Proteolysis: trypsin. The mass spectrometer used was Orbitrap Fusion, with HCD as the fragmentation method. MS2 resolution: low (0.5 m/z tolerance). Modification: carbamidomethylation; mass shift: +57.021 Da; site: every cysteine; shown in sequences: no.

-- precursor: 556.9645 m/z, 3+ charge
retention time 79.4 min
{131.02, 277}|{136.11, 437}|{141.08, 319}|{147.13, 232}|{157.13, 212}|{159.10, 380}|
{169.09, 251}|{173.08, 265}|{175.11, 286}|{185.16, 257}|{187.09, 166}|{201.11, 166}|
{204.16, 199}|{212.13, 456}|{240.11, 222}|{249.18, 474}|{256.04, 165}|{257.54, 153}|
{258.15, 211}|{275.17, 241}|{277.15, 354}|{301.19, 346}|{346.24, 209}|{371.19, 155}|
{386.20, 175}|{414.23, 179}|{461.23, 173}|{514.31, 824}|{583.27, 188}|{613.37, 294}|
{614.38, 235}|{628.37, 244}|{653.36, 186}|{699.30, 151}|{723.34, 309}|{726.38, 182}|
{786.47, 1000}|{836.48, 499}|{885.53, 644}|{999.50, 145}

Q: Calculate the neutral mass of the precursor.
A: 1667.872 Da, found by subtracting 1.00728 from the m/z and multiplying the difference by 3.

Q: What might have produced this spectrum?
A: GTAAIEQIVSANPAAAGK
Confidence in the match: 99%

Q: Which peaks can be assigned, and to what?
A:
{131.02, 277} a2|{136.11, 437} none|{141.08, 319} b2-18|{147.13, 232} y1|{157.13, 212} none|{159.10, 380} b2|
{169.09, 251} none|{173.08, 265} none|{175.11, 286} none|{185.16, 257} none|{187.09, 166} y2-17|{201.11, 166} none|
{204.16, 199} y2|{212.13, 456} b3-18|{240.11, 222} none|{249.18, 474} none|{256.04, 165} none|{257.54, 153} none|
{258.15, 211} none|{275.17, 241} y3|{277.15, 354} none|{301.19, 346} b4|{346.24, 209} y4|{371.19, 155} none|
{386.20, 175} none|{414.23, 179} b5|{461.23, 173} none|{514.31, 824} y6|{583.27, 188} none|{613.37, 294} none|
{614.38, 235} none|{628.37, 244} y7|{653.36, 186} b7-18 or b14-18^2|{699.30, 151} y8|{723.34, 309} none|{726.38, 182} none|
{786.47, 1000} y9|{836.48, 499} none|{885.53, 644} y10|{999.50, 145} none

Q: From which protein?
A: Protochlorophyllide reductase (AB1Y20_013584, A0AB34IG08), residues 25 to 42.

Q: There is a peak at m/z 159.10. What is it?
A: The peak at m/z 159.10 is the ion b2, which here means the first 2 residues (GT), charge 1+.